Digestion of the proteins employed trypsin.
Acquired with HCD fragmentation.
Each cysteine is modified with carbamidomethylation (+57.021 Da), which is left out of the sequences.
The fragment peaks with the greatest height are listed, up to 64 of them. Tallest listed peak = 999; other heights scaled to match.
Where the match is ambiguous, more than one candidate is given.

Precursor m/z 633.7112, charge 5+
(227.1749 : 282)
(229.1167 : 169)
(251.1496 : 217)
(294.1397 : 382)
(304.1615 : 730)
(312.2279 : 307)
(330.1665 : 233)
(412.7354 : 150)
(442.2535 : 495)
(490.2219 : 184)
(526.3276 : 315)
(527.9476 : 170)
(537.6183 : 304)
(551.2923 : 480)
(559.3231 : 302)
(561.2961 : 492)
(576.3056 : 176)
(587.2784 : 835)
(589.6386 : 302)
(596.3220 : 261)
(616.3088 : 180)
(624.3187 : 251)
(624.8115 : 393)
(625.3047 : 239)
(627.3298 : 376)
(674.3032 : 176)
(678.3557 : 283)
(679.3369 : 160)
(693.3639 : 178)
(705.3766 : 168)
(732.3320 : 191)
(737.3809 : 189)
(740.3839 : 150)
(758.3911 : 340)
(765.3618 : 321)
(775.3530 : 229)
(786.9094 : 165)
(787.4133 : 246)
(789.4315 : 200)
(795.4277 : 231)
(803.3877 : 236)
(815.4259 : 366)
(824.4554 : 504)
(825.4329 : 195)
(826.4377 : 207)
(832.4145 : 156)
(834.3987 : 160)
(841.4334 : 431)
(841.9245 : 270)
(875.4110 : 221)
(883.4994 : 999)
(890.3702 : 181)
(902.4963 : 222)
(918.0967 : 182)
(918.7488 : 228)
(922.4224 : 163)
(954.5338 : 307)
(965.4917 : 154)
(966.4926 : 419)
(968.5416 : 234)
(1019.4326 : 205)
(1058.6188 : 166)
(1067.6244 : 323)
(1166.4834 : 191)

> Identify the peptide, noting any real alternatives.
{"LISVETDIVVDHYKEEKFEDTSPADER": 0.99}

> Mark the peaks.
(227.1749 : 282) b2
(229.1167 : 169) unknown
(251.1496 : 217) unknown
(294.1397 : 382) y5++
(304.1615 : 730) y2
(312.2279 : 307) internal IVV
(330.1665 : 233) internal VET
(412.7354 : 150) unknown
(442.2535 : 495) unknown
(490.2219 : 184) y4
(526.3276 : 315) unknown
(527.9476 : 170) unknown
(537.6183 : 304) unknown
(551.2923 : 480) unknown
(559.3231 : 302) unknown
(561.2961 : 492) unknown
(576.3056 : 176) unknown
(587.2784 : 835) y5
(589.6386 : 302) unknown
(596.3220 : 261) unknown
(616.3088 : 180) unknown
(624.3187 : 251) b16+++
(624.8115 : 393) unknown
(625.3047 : 239) unknown
(627.3298 : 376) unknown
(674.3032 : 176) y6
(678.3557 : 283) unknown
(679.3369 : 160) unknown
(693.3639 : 178) unknown
(705.3766 : 168) unknown
(732.3320 : 191) y18+++
(737.3809 : 189) unknown
(740.3839 : 150) b7-H2O
(758.3911 : 340) b7
(765.3618 : 321) y19+++
(775.3530 : 229) y7
(786.9094 : 165) unknown
(787.4133 : 246) unknown
(789.4315 : 200) unknown
(795.4277 : 231) unknown
(803.3877 : 236) unknown
(815.4259 : 366) unknown
(824.4554 : 504) unknown
(825.4329 : 195) unknown
(826.4377 : 207) unknown
(832.4145 : 156) unknown
(834.3987 : 160) unknown
(841.4334 : 431) unknown
(841.9245 : 270) unknown
(875.4110 : 221) unknown
(883.4994 : 999) unknown
(890.3702 : 181) y8
(902.4963 : 222) unknown
(918.0967 : 182) y23+++
(918.7488 : 228) unknown
(922.4224 : 163) y15++
(954.5338 : 307) unknown
(965.4917 : 154) unknown
(966.4926 : 419) unknown
(968.5416 : 234) unknown
(1019.4326 : 205) y9
(1058.6188 : 166) unknown
(1067.6244 : 323) unknown
(1166.4834 : 191) y10

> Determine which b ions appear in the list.
b2, b7 and b16.

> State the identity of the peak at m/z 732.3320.
m/z 732.3320 represents y18+++, namely the last 18 residues (VDHYKEEKFEDTSPADER), charge 3+.

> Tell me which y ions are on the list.
y2, y4, y5, y6, y7, y8, y9, y10, y15, y18, y19 and y23.